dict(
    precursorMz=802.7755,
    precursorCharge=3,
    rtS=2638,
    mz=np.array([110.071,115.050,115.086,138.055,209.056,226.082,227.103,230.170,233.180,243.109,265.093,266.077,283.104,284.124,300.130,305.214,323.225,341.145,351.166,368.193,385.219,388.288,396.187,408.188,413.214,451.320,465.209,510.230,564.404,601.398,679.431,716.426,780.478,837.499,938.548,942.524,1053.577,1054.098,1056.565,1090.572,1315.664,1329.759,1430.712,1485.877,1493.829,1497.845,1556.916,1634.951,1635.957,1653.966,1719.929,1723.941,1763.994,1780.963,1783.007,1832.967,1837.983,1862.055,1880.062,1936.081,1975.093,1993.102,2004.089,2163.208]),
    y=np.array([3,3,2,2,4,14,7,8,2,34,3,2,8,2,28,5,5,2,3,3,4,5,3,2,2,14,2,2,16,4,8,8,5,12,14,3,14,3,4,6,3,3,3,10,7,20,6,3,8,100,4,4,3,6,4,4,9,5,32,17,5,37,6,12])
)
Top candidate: NQGLGGPEPAK[+304.2071]DTGTDLK[+304.2071], confident, 99%
PTMs: a TMTpro tag on K11 and a TMTpro tag on K18
Elemental formula: C91[13C]14H174N24[15N]4O35
Calculated monoisotopic mass: 2405.3047 Da
Error: -0.0 ppm
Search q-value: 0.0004
Source protein: Microtubule-associated protein 6 (Map6, Q63560)
Location: 813-830
Labelled peaks: {"y10": 1653.966, "b2": 243.109, "y12": 1880.062, "b3": 300.130, "y2": 564.404, "y1": 451.320, "b2-NH3": 226.082, "y7": 1053.577, "y6": 938.548, "y5": 837.499, "y8": 1485.877, "y10-H2O": 1635.957, "b3-NH3": 283.104, "y3": 679.431, "internal PAK[+304.2071]D": 716.426, "internal PE": 227.103, "y9": 1556.916, "y12-H2O": 1862.055, "intact tag": 305.214, "y4": 780.478, "y11": 1783.007, "internal PAK[+304.2071]": 601.398, "a4": 385.219, "internal GG": 115.050, "internal PEPAK[+304.2071]D": 942.524, "y15++": 1054.098, "b4-NH3": 396.187, "internal GGPE": 341.145, "b4": 413.214, "b6-NH3": 510.230, "internal GPE": 284.124}

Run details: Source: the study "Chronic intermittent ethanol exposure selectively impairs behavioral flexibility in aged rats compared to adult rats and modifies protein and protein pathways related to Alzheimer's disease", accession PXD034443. Material from Rattus norvegicus was analysed. Recorded for this sample: material: hippocampus; time: young adult (8 weeks old at start); tmt mix: ethanol gavage and water gavage rats; fraction: 17. Peptides were produced with trypsin as the protease. Data were collected on Q Exactive HF.